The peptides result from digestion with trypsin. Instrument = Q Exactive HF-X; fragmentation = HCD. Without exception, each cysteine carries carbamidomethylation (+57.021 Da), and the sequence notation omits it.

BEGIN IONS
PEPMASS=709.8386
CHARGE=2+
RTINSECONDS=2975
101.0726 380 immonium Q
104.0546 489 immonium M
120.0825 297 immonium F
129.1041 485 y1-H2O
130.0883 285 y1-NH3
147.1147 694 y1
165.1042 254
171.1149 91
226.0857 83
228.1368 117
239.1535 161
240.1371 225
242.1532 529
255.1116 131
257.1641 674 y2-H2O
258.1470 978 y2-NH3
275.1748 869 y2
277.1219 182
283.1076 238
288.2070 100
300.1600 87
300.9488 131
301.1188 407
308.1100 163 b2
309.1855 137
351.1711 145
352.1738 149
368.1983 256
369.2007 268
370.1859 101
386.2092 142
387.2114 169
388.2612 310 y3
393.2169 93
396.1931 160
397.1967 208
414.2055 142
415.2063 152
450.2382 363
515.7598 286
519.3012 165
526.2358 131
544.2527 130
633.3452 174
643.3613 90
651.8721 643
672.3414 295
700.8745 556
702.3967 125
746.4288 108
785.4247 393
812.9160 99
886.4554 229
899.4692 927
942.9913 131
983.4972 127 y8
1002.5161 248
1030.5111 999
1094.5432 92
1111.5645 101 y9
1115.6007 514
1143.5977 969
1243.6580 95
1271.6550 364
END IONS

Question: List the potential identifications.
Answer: {"FCQSFMTELQK": "99%"}
Likely interfering peptide: DRETGLLNMIQK (2+), giving y4 519.3012, y5 633.3452, b6 672.3414, y6 746.4288, b7 785.4247, b8 899.4692, b9 1030.5111, b10 1143.5977, b11 1271.6550